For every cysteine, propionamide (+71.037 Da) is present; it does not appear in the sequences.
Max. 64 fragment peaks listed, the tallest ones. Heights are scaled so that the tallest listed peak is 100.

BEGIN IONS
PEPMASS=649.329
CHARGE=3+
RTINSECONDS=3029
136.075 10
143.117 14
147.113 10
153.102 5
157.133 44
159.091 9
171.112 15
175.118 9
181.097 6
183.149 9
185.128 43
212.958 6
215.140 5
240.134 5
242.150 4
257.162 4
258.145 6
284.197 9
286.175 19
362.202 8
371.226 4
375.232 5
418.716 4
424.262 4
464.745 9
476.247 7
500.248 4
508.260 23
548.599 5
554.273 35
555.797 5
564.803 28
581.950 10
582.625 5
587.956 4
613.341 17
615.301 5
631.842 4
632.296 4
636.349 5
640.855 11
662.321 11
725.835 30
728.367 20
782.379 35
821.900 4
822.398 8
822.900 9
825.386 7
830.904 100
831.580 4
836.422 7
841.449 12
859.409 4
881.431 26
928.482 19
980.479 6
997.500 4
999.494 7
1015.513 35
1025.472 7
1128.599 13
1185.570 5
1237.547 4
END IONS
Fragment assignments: immonium Y (136.075) | y1 (147.113) | a2 (157.133) | immonium W (159.091) | b2 (185.128) | int. LT (215.140) | y2-H2O (257.162) | y2-NH3 (258.145) | b3 (286.175) | y3 (362.202) | int. PLGR (424.262) | y4 (476.247) | y14+++ (554.273) | y15+++ (587.956) | int. PLGRPD (636.349) | y5 (662.321) | y12++ (725.835) | y13++ (782.379) | y14-H2O++ (821.900) | y14-NH3++ (822.398) | y14-NH3++ M+1 (822.900) | y6 (825.386) | y14++ (830.904) | y15++ (881.431) | y8 (1025.472) | y10 (1237.547)
First choice: ALTPLGRPDAEYWNSQK [firm]
Formula: C87H132N24O27 | Calculated monoisotopic mass: 1944.9694 Da | Matched intensity: 56% | Backbone bonds with an ion: 11 of 16 | Stretches of unproven order: A1-L2, G6-R7, P8-D9, A10-E11, S15-Q16
Another precursor seems to contribute: GLLSSLDHTSIR [z=2] - b2 (171.112) | y1 (175.118) | b3 (284.197) | b4 (371.226) | y3 (375.232) | y5 (613.341) | y6 (728.367) | y7 (841.449) | y8 (928.482) | y9 (1015.513) | y10 (1128.599)

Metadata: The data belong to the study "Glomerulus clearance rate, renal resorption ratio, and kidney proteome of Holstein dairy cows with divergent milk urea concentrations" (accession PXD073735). The sample was obtained from Bos taurus. Conditions of this sample: strain: German Holstein; material: kidney cortex and medulla; medium: total mixed ration, 15% crude protein. Proteins were subjected to digestion with trypsin. Mass spectrometer: Q Exactive HF.